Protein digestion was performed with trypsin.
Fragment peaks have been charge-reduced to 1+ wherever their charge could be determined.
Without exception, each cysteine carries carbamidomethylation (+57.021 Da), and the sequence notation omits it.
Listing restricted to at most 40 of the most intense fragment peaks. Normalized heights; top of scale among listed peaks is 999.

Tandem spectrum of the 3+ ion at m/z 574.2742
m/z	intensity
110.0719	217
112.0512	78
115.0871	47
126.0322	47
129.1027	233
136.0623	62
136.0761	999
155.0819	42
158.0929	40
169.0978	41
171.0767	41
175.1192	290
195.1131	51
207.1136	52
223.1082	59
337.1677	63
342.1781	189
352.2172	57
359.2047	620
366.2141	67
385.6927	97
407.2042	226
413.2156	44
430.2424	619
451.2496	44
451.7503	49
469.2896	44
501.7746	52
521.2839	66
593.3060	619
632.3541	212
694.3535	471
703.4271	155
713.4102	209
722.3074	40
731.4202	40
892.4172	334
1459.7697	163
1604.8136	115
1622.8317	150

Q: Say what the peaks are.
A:
175.12	y1
359.20	y3
430.24	y4
593.31	y5
694.35	y6
407.20	b3
632.35	b5
731.42	b6
366.21	b6^2
158.09	y1-NH3
342.18	y3-NH3
413.22	y4-NH3
207.11	y4-NH3^2
892.42	y8-H3PO4
1459.77	y13-H3PO4
713.41	b6-H2O
223.11	a2
703.43	a6
169.10	internal AP
469.29	internal SRPK
136.08	Imm-Y

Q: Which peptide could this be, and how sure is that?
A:
1. YSRPKVS[+79.9663]ETYAPSR (near certain)

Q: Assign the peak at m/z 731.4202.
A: The m/z 731.4202 peak is b6, meaning the first 6 residues (YSRPKV), charge 1+.